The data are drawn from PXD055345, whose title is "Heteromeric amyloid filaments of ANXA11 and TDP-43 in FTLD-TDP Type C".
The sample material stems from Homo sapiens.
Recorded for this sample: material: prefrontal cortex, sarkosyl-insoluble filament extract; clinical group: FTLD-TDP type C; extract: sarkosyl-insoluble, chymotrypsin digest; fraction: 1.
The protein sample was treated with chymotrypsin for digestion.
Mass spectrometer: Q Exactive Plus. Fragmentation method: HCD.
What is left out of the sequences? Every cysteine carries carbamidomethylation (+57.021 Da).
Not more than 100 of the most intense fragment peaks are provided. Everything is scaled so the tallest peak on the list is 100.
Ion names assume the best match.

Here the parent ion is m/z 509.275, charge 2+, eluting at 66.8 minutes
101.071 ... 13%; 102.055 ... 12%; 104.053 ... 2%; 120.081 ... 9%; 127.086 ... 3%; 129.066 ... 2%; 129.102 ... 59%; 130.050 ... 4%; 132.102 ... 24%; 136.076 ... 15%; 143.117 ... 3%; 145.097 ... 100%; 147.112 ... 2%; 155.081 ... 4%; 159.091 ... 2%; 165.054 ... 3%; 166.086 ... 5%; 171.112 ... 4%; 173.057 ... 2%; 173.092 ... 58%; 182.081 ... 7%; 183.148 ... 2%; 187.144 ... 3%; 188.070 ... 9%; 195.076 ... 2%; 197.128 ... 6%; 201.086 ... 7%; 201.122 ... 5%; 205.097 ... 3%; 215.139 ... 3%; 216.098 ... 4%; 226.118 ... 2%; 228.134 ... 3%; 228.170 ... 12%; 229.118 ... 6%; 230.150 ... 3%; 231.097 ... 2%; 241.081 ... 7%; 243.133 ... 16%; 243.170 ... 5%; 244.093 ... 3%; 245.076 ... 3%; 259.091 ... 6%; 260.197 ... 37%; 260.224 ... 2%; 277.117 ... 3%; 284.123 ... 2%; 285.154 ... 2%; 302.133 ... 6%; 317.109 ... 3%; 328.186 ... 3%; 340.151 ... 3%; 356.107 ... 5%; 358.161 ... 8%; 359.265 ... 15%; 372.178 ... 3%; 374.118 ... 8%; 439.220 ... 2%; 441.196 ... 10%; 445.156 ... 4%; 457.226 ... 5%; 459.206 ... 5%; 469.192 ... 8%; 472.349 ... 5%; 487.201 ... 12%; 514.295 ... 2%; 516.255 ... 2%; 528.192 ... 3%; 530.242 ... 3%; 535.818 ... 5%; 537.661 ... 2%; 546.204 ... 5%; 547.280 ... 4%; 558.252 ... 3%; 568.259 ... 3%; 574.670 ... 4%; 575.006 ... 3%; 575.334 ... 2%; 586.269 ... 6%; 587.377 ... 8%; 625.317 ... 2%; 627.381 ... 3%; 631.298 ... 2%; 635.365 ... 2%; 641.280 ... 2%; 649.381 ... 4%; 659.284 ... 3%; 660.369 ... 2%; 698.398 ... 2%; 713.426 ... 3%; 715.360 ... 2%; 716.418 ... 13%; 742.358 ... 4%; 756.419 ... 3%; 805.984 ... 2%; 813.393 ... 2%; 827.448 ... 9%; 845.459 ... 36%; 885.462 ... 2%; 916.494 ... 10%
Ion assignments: 132.102 = y_1 +L, 260.197 = y_2 +K, 359.265 = y_3 +V, 472.349 = y_4 +I, 587.377 = y_5 +D, 716.418 = y_6 +E, 845.459 = y_7 +E, 916.494 = y_8 +A, 173.092 = b_2 +TA, 302.133 = b_3 +E, 546.204 = b_5 +ED, 659.284 = b_6 +I, 243.170 = y_2-NH3, 827.448 = y_7-H2O, 155.081 = b_2-H2O, 284.123 = b_3-H2O, 528.192 = b_5-H2O, 641.280 = b_6-H2O, 145.097 = a_2, 201.086 = int AE, 201.122 = int DI-CO, 228.170 = int VK, 229.118 = int DI, 231.097 = int EE-CO, 241.081 = int EE-H2O, 245.076 = int ED, 259.091 = int EE, 328.186 = int DIV, 340.151 = int EDI-H2O, 356.107 = int EED-H2O, 358.161 = int EDI, 374.118 = int EED, 445.156 = int AEED, 457.226 = int EDIV, 487.201 = int EEDI, 102.055 = Imm-E
Putative peptide: TAEEDIVKL (very high, 99%)
Modifications: none | Molecular formula: C44H76N10O17 | Backbone bonds with an ion: 8 of 8 | Protein's organism: Homo sapiens | Precursor neutral mass: 1016.535 Da